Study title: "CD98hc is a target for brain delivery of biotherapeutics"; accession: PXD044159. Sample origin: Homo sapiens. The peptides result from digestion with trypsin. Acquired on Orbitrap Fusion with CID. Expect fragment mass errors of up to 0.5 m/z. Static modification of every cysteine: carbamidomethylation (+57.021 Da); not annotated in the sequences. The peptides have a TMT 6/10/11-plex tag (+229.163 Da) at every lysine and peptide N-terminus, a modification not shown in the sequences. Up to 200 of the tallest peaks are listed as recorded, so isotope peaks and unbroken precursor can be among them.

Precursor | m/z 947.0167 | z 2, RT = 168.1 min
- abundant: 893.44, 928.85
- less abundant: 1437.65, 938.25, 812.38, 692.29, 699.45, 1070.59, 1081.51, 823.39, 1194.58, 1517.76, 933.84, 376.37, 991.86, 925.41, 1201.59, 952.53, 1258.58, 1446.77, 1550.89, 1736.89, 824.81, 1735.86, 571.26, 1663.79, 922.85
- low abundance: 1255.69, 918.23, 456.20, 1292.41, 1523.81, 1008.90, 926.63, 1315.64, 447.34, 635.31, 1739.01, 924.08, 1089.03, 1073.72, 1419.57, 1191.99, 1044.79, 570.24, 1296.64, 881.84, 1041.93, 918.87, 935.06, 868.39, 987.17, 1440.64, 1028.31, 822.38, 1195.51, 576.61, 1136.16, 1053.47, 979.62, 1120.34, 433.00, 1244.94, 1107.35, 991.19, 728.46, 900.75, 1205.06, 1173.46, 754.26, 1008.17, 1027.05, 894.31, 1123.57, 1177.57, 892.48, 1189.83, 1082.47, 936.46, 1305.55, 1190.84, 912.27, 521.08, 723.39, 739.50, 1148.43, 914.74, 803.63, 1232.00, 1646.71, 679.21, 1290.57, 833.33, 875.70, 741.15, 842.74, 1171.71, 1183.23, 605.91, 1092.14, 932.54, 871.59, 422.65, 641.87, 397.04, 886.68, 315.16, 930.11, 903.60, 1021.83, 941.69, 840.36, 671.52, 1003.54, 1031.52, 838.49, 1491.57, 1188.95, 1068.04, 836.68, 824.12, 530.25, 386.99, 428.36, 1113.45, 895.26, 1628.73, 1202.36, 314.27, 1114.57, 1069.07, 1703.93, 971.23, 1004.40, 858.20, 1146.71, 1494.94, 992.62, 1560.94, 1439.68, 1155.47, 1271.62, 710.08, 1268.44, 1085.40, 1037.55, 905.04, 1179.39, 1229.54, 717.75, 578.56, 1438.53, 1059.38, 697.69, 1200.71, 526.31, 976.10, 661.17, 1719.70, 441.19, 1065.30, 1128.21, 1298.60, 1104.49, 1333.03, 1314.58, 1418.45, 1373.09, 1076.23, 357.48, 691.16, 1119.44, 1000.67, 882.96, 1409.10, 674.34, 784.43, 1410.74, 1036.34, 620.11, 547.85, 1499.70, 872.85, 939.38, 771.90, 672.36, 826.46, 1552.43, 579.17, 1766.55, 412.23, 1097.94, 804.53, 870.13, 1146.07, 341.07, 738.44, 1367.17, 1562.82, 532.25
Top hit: LINEIEEMGGMAK
ID confidence: confident
Other candidates: nothing close
PTMs: only the fixed ones
Calculated monoisotopic mass: 1892.0153 Da
Error: +1.9 ppm
Matched intensity: 28%
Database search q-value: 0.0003
Taxon: Homo sapiens
Peak labels: y_1 at 376.37, y_2 at 447.34, y_4 at 635.31, y_5 at 692.29, y_6 at 823.39, y_7 at 952.53, y_8 at 1081.51, y_9 at 1194.58, y_11 at 1437.65, y_12 at 1550.89, b_4 at 699.45, b_5 at 812.38, b_7 at 1070.59, b_8 at 1201.59, b_9 at 1258.58, b_10 at 1315.64, b_11 at 1446.77, b_12 at 1517.76, y_9-NH3 at 1177.57, b_10-NH3 at 1298.60, b_12-H2O at 1499.70, a_2 at 428.36, a_4 at 671.52, p-H2O²⁺ at 938.25, y_8 M+1 at 1082.47, y_9 M+1 at 1195.51, y_11 M+1 at 1438.53